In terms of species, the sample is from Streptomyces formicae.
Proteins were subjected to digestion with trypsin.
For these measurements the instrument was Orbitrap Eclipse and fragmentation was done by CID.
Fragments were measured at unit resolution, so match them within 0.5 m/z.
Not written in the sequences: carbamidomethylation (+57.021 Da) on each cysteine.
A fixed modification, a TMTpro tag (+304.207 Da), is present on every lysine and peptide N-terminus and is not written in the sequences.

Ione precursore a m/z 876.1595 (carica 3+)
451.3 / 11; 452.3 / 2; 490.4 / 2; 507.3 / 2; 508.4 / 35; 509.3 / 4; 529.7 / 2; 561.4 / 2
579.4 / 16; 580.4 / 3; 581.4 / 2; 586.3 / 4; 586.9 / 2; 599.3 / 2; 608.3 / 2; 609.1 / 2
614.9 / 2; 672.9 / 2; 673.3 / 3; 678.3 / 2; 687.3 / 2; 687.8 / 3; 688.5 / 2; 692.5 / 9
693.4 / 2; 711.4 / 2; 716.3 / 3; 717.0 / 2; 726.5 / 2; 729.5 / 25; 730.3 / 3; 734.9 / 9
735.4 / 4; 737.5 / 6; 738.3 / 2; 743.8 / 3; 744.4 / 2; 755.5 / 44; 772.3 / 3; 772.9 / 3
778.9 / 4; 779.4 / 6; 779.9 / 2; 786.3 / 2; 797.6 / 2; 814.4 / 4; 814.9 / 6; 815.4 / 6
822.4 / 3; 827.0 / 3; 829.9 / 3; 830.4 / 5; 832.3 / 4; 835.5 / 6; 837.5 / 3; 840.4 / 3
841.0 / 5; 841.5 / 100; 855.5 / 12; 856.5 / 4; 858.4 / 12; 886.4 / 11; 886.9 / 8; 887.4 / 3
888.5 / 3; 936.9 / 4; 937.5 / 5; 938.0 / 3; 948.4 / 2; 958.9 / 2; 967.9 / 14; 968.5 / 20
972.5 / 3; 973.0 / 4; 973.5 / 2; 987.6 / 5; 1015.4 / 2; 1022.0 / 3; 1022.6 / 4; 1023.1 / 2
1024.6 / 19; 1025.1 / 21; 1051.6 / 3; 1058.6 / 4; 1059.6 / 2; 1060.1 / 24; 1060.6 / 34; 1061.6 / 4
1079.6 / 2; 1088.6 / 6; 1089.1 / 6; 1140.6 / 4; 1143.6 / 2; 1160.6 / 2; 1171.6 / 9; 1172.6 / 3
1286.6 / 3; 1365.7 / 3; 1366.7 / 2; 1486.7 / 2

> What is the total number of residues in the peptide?
19 residues long.

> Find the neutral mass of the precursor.
2625.457 Da, obtained as 3 × (m/z − 1.00728).

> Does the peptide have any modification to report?
No modification to report.

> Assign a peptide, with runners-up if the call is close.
{"LYGVSYAIDSLGDIYLAGK": "99%"}

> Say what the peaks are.
y1+ 451.3, y1+ 13C 452.3, y2+ 508.4, y2+ 13C 509.3, y3+ 579.4, y3+ 13C 580.4, b10++ 687.3, y4+ 692.5, y4+ 13C 693.4, b11-H2O++ 734.9, b4+ 737.5, b4+ 13C 738.3, b13++ 829.9, y5-H2O+ 837.5, y5+ 855.5, y5+ 13C 856.5, b14++ 886.4, b15++ 967.9, y6+ 968.5, b6+ 987.6, b16++ 1024.6, b7+ 1058.6, b7+ 13C 1059.6, b17++ 1060.1, b18++ 1088.6, y8+ 1140.6, b8+ 1171.6, b8+ 13C 1172.6